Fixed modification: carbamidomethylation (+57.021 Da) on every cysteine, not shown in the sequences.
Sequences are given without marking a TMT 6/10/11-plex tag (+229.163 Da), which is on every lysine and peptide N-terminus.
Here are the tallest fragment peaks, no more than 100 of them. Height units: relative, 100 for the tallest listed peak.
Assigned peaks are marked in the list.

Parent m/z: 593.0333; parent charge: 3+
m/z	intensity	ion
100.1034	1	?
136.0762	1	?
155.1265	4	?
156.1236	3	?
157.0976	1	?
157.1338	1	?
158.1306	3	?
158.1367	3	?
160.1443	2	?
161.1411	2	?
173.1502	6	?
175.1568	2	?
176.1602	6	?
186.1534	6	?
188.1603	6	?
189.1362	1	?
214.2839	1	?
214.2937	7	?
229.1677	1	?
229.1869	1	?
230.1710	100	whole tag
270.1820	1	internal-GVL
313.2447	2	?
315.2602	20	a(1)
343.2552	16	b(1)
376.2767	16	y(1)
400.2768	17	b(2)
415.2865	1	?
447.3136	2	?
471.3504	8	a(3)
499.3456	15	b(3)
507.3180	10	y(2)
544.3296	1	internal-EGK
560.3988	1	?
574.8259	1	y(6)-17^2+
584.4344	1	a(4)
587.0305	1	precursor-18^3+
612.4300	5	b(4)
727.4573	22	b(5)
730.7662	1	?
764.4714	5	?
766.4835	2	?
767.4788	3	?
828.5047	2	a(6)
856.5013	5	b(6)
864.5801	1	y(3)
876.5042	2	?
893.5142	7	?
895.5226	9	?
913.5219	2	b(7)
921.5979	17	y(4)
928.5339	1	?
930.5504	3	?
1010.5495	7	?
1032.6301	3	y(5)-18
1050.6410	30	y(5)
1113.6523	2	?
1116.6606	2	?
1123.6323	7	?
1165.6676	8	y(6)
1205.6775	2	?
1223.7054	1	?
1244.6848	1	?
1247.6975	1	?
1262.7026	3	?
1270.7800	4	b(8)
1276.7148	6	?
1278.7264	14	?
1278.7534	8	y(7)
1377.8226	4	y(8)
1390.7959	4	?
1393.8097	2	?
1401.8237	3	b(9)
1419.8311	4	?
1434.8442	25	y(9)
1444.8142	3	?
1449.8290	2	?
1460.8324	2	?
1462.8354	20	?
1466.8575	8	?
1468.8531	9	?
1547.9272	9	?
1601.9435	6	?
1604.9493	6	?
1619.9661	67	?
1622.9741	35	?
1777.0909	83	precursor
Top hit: IGVLDEGKMK, very strong
Modified residues: only the fixed ones; Chemical formula: C71[13C]12H144N15[15N]3O21S; Monoisotopic mass: 1776.0788 Da; Matched intensity: 58%; From protein: Small ribosomal subunit protein uS4 (RPS9, P46781); Residues: 84-93; Taxon: Homo sapiens

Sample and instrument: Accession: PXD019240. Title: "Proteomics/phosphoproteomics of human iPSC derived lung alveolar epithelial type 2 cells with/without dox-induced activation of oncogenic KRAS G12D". The sample was prepared from Homo sapiens. The sample: strain: iPSC line with NKX2-1 GFP and SFTPC tdTomato reporters; material: iPSC-derived alveolar epithelial type 2 cells; genotype: doxycycline-inducible KRAS G12D in AAVS1; extract: whole proteome; tmt mix: doxycycline vs vehicle. Digestion: trypsin. The measurements were made on Q Exactive HF-X. Processing: isotope clusters collapsed and converted to charge 1; other peaks left as measured.